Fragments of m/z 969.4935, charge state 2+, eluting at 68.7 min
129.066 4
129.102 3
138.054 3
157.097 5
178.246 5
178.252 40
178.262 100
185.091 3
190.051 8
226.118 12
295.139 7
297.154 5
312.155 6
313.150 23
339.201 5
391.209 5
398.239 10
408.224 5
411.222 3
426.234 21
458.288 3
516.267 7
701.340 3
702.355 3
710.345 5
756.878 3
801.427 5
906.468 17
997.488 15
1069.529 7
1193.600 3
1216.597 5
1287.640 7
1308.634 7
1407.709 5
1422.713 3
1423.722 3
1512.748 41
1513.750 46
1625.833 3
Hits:
1. SPQLPQAFYPVGHPVDVS [99%]
Modifications: none
Matched intensity: 53%
Cleavages seen: 9 of 17
Source protein: Peptidyl-glycine alpha-amidating monooxygenase (PAM, P19021)
Residues: 262-279
Protein's organism: Homo sapiens
Order not fixed by the main ion series: S1-P2, P5-Q6, P10-V11, G12-H13, P14-S18
Annotation:
157.097 a2
185.091 b2
295.139 b3-H2O
297.154 PQA internal
312.155 PVD internal
313.150 b3
339.201 PQL internal
391.209 PVGH internal
398.239 a4
408.224 b4-H2O
411.222 PVDV internal
426.234 b4
516.267 y5
710.345 y7
756.878 y14²⁺
906.468 y9
1069.529 y10
1216.597 y11
1287.640 y12
1422.713 b13
1423.722 b13 13C
1512.748 y14
1513.750 y14 13C
1625.833 y15

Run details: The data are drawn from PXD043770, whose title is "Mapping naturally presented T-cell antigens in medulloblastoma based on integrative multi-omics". Species of origin: Homo sapiens. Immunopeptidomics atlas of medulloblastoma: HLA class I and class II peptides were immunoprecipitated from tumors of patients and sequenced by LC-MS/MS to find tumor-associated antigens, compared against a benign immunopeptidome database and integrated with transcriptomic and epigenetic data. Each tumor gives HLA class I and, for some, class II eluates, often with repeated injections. Conditions of this sample: material: brain tumor tissue; clinical group: medulloblastoma; extract: HLA class II immunoprecipitation (Tü39 and L243). These peptides were analyzed without prior protease digestion. Instrument: Orbitrap Fusion Lumos; fragmentation: HCD.